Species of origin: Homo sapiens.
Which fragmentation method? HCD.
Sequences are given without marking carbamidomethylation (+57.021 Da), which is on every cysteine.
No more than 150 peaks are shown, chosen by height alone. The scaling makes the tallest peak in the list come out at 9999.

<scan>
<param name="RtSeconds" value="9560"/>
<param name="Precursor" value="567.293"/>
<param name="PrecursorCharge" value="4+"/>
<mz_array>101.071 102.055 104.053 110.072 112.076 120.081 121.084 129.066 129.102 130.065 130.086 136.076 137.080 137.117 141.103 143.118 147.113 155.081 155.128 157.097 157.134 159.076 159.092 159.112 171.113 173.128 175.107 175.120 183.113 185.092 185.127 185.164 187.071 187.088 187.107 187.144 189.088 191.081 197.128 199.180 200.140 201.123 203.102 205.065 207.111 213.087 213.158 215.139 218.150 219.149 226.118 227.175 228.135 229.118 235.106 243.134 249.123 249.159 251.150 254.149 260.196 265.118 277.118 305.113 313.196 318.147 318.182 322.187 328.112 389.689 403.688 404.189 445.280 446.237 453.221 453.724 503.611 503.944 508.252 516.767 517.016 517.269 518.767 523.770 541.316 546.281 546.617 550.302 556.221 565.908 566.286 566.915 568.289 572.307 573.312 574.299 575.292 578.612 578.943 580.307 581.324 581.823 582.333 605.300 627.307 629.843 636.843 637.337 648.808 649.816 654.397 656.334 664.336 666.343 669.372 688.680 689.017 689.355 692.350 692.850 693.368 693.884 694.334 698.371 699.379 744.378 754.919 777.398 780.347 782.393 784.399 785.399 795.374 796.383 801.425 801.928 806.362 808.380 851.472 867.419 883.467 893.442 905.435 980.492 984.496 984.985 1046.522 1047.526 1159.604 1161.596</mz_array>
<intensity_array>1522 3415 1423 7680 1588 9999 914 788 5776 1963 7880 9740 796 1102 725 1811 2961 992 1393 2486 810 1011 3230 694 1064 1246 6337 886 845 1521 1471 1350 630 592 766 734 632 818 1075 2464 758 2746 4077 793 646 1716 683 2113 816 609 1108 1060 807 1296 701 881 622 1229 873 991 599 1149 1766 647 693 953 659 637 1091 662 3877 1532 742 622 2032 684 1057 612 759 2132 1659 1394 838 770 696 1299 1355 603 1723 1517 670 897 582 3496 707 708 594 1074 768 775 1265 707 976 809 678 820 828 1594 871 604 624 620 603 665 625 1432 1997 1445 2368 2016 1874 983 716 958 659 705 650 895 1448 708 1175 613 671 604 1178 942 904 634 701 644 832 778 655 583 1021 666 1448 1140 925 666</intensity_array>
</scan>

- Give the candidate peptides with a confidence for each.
  TTPDDLDLHVIYDVSHNIAK 0.99

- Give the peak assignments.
    147.113 y1
  218.150 y2
  445.280 y4
  669.372 y6
  883.467 y8
  1046.522 y9
  523.770 y9(2+)
  1159.604 y10
  580.307 y10(2+)
  629.843 y11(2+)
  698.371 y12(2+)
  754.919 y13(2+)
  503.611 y13(3+)
  656.334 y17(3+)
  688.680 y18(3+)
  516.767 y18(4+)
  203.102 b2
  692.350 b12(2+)
  129.102 y1-H2O
  130.086 y1-NH3
  200.140 y2-H2O
  201.123 y2-NH3
  185.092 b2-H2O
  175.107 a2
  328.112 internal-PDD
  556.221 internal-PDDLD
  110.072 imm. H
  136.076 imm. Y
  137.080 imm. Y M+1
  503.944 y13(3+) M+1
  517.016 y18(4+) M+1
  517.269 y18(4+) M+2
  689.017 y18(3+) M+1
  689.355 y18(3+) M+2
  692.850 b12(2+) M+1
  1047.526 y9 M+1